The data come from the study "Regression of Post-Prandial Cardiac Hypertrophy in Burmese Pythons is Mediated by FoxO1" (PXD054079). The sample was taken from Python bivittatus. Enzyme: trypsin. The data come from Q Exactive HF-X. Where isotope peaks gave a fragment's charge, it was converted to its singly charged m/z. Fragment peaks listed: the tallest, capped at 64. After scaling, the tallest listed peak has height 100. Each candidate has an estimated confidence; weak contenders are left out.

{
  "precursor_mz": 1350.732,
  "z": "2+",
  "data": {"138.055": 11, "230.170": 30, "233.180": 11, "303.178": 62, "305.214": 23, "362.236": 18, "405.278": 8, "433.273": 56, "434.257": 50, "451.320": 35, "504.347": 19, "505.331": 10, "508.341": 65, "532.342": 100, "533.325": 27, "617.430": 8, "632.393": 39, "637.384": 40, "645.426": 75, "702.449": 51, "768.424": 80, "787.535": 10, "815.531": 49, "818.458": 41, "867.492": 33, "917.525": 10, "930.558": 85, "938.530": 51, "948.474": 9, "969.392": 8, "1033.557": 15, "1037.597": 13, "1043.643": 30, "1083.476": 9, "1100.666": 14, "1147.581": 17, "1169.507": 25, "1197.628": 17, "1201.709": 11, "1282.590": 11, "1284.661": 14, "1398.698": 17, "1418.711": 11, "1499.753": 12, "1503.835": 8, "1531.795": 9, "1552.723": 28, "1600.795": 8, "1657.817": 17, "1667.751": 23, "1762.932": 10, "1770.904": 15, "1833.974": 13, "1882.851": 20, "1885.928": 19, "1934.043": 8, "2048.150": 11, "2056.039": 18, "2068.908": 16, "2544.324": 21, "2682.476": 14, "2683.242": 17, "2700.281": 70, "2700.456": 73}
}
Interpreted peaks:
305.214 cleaved tag
362.236 b1
405.278 a2
433.273 b2
451.320 y1
504.347 a3
508.341 y2
532.342 b3
617.430 a4
637.384 y3
645.426 b4
702.449 b5
768.424 y4
787.535 a6
815.531 b6
867.492 y5
930.558 b7
938.530 y6
1037.597 y7
1043.643 b8
1100.666 b9
1197.628 y8
1201.709 b10
1284.661 y9
1398.698 y10
1499.753 y11
1503.835 b13
1600.795 y12
1657.817 y13
1762.932 b15
1770.904 y14
1833.974 b16
1885.928 y15
2056.039 y17
2700.456 p
Assignment: (tmtpro)-GAVIGIDLGTTNSC(cam)VAVMEGK(tmtpro)
Confidence: 0.99
Elemental formula: C103[13C]14H200N26[15N]4O37S2
Calculated mass: 2699.4483 Da
Bonds covered: 20 of 20
Protein match: Stress-70 protein, mitochondrial (LOC103051062, A0A9F2WH82)
Observed mass: 2699.449 Da
Residues whose order the peaks leave open: none